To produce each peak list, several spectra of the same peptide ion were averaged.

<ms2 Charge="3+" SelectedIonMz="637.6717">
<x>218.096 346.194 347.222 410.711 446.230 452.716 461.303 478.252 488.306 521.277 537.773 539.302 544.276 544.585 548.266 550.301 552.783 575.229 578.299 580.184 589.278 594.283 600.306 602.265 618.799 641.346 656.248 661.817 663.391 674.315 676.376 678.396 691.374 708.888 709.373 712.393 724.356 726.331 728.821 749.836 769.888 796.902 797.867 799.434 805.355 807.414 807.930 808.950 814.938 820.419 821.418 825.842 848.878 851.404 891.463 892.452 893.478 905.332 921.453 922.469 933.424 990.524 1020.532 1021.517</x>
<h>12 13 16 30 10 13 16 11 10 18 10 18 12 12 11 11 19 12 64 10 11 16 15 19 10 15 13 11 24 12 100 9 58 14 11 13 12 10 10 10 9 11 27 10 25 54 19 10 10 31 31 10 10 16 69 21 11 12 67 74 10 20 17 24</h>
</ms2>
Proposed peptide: IHGAAAGLEAVNMSEILSK
Match probability: 99%
Could also be: none
Formula: C82H139N23O27S
Explained intensity: 61%
Backbone bonds with an ion: 11 of 18
Fragment matches: b(8)++ 346.194 | y(3)+ 347.222 | b(9)++ 410.711 | b(10)++ 446.230 | y(8)-NH3++ 452.716 | b(6)+ 521.277 | y(10)-NH3++ 537.773 | b(12)-NH3++ 544.276 | a(7)+ 550.301 | b(12)++ 552.783 | b(7)+ 578.299 | b(14)++ 661.817 | a(8)+ 663.391 | y(6)+ 676.376 | b(8)+ 691.374 | b(15)++ 726.331 | y(7)+ 807.414 | b(9)+ 820.419 | b(9)+ isotope 821.418 | b(10)+ 891.463 | b(10)+ isotope 892.452 | y(8)+ 921.453 | y(8)+ isotope 922.469 | b(11)+ 990.524 | y(9)+ 1020.532

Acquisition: Organism(s): Zea mays. These are CID spectra.